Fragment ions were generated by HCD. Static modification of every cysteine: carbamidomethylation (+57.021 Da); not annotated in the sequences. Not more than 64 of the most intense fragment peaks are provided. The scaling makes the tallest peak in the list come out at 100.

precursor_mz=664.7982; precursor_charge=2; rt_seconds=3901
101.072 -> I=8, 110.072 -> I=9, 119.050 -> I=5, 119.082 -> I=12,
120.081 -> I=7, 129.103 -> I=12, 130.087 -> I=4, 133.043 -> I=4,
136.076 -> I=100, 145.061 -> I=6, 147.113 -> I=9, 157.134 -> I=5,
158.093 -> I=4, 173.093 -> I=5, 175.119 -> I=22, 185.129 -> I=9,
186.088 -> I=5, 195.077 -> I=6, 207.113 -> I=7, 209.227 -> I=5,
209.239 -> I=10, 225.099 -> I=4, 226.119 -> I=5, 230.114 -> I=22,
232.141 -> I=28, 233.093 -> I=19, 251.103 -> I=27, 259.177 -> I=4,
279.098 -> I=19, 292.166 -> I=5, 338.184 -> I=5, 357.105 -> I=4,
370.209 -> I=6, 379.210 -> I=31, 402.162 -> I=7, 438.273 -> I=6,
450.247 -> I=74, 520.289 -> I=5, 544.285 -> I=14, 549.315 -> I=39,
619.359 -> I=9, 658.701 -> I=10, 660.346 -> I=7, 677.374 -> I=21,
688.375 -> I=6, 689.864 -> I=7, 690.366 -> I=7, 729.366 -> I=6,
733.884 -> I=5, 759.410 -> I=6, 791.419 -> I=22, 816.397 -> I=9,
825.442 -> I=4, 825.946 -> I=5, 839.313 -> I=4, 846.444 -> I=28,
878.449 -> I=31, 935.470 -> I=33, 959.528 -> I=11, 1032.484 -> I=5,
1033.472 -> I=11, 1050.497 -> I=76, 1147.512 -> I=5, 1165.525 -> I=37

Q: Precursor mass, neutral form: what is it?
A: First m/z − 1.00728, then × 2: 1327.582 Da.

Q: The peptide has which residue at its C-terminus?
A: That is arginine (R).

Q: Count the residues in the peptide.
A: Number of residues: 12.

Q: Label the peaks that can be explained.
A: 175.119 = y1 +R; 232.141 = y2 +G; 379.210 = y3 +F; 450.247 = y4 +A; 549.315 = y5 +V; 677.374 = y6 +Q; 791.419 = y7 +N; 878.449 = y8 +S; 935.470 = y9 +G; 1050.497 = y10 +N(deam); 1165.525 = y11 +D; 279.098 = b2 +YD; 158.093 = y1-NH3; 660.346 = y6-NH3; 1032.484 = y10-H2O; 1033.472 = y10-NH3; 1147.512 = y11-H2O; 251.103 = a2; 145.061 = internal-GS; 101.072 = Imm-Q; 120.081 = Imm-F; 136.076 = Imm-Y

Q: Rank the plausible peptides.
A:
  YDN(deam)GSNQVAFGR, 99%

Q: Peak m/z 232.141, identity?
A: The peak at m/z 232.141 is the ion y2, which here means the last 2 residues (GR), charge 1+.

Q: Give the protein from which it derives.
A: Pancreatic alpha-amylase (AMY2A, P04746), residues 425 to 436; it is shared, with other genes numbering 4.

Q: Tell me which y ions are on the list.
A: y1, y2, y3, y4, y5, y6, y7, y8, y9, y10 and y11.

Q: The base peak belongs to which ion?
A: mz=136.076; ion=Imm-Y; description=the immonium ion of tyrosine